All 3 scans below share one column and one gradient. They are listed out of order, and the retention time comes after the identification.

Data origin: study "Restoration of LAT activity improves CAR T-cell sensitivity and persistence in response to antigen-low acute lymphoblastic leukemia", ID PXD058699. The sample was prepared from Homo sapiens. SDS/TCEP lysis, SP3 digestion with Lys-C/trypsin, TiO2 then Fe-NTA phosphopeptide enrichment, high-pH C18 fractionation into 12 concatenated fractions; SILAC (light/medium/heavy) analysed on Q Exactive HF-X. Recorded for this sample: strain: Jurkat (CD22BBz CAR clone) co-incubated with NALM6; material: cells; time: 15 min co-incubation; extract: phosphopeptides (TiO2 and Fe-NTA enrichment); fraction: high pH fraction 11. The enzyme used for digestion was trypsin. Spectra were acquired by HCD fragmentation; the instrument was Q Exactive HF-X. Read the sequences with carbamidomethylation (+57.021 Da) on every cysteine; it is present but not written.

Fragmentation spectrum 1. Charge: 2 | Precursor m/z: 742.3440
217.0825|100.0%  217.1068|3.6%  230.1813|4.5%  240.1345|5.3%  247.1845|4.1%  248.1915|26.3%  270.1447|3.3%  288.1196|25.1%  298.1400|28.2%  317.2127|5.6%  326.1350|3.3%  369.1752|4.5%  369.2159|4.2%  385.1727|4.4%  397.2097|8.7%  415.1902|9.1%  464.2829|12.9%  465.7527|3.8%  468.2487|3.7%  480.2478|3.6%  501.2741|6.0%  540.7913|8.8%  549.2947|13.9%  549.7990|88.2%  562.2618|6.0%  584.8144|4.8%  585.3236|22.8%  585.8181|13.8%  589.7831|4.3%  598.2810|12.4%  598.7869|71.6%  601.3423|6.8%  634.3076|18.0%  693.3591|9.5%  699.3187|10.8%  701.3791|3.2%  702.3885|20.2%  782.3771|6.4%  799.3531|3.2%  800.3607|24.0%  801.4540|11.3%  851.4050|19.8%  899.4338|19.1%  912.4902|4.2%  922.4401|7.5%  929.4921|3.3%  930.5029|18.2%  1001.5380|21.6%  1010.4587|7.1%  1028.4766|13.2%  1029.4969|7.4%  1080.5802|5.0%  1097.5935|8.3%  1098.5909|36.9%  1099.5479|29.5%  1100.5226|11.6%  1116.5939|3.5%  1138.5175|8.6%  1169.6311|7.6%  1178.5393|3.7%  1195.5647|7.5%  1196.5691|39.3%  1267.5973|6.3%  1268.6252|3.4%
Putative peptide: SEAPAEVTHFS(ph)PK(+4)
P(correct): 0.99
Peak assignments: 217.0825 b2; 549.7990 y10-H3PO4++; 598.7869 y10++; 1196.5691 y10; 1098.5909 y10-H3PO4; 298.1400 int EAP; 248.1915 y2; 288.1196 b3; 800.3607 y6; 585.3236 y11-H3PO4++; 1001.5380 y9-H3PO4; 702.3885 y6-H3PO4; 899.4338 y7; 930.5029 y8-H3PO4; 634.3076 y11++; 1028.4766 y8; 464.2829 y4-H3PO4; 801.4540 y7-H3PO4; 699.3187 y5; 693.3591 prec-H3PO4++; 415.1902 y3; 397.2097 int PAEV; 1138.5175 b11-H3PO4; 1169.6311 y11-H3PO4; 1010.4587 y8-H2O; 601.3423 y5-H3PO4; 1267.5973 y11; 501.2741 y9-H3PO4++; 562.2618 y4; 317.2127 y3-H3PO4; 240.1345 int APA; 369.1752 int EAPA; 230.1813 y2-H2O; 385.1727 b4; 589.7831 y10-H2O++; 465.7527 y8-H3PO4++
RT (min): 50.9

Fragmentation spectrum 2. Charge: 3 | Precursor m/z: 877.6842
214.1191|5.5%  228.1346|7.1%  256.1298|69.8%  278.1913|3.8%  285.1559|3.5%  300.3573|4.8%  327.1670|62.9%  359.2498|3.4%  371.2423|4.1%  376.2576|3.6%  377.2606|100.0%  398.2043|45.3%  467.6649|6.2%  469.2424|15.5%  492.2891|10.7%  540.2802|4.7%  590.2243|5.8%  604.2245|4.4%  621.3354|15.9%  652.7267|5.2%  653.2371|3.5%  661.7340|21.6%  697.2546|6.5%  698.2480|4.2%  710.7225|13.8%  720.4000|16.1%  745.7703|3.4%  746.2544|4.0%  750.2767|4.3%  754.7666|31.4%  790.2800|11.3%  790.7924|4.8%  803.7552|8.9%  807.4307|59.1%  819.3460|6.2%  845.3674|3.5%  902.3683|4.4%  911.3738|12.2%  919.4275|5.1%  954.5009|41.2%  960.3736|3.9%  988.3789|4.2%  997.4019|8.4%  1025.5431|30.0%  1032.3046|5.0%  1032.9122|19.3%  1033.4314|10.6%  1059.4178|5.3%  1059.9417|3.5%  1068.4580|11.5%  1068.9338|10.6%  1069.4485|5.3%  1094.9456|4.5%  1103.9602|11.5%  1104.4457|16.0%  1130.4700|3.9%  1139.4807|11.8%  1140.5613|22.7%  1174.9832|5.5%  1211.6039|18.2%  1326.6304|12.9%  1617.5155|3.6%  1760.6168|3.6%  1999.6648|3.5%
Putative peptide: AAAAAAAGDS(ph)DS(ph)WDADAFSVEDPVR(+6)
P(correct): 0.99
Peak assignments: 377.2606 y3; 807.4307 y7; 954.5009 y8; 1025.5431 y9; 1140.5613 y10; 1211.6039 y11; 720.4000 y6; 621.3354 y5; 469.2424 y8-NH3++; 1326.6304 y12; 492.2891 y4; 214.1191 b3; 285.1559 b4; 359.2498 y3-H2O
RT (min): 119.0

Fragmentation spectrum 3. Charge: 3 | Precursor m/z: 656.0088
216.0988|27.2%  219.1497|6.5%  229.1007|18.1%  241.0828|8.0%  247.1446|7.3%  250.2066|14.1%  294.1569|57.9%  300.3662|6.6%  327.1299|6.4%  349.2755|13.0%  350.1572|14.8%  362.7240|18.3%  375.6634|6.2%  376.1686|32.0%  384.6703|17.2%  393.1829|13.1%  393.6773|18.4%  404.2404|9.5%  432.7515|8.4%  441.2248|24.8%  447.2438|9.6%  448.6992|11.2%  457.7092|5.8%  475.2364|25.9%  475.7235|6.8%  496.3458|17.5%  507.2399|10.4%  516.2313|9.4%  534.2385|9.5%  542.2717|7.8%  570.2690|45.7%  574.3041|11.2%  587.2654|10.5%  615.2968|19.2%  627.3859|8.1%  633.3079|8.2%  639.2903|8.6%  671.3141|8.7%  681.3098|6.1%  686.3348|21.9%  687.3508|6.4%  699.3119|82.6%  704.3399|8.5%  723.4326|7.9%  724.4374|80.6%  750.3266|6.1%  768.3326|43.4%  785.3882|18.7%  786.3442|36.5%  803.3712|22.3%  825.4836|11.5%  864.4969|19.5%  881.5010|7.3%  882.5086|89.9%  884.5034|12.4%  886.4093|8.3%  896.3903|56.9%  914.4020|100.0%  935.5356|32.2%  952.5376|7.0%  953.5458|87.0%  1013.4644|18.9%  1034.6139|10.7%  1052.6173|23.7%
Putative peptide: GHVFEESQVAGTPMFVVK(+4)
P(correct): 0.99
Peak assignments: 914.4020 b8; 882.5086 y8; 953.5458 y9; 699.3119 b6; 724.4374 y6; 294.1569 b3; 896.3903 b8-H2O; 570.2690 b5; 768.3326 b7-H2O; 786.3442 b7; 935.5356 y9-H2O; 376.1686 int PMF; 216.0988 int SQ; 475.2364 int PMFV; 441.2248 b4; 1052.6173 y10; 864.4969 y8-H2O; 1013.4644 b9; 393.6773 b7++; 362.7240 y6++; 229.1007 int PM; 496.3458 y4; 384.6703 b7-H2O++; 350.1572 b6++; 250.2066 y2; 349.2755 y3; 825.4836 y7; 448.6992 b8-H2O++; 574.3041 int PMFVV; 1034.6139 y10-H2O; 507.2399 b9++; 404.2404 y7-H2O++; 534.2385 b10-NH3++; 671.3141 a6; 432.7515 y8-H2O++; 886.4093 a8; 627.3859 y5; 542.2717 a5; 247.1446 int VF; 219.1497 int VF-CO; 681.3098 b6-H2O; 457.7092 b8++
RT (min): 81.2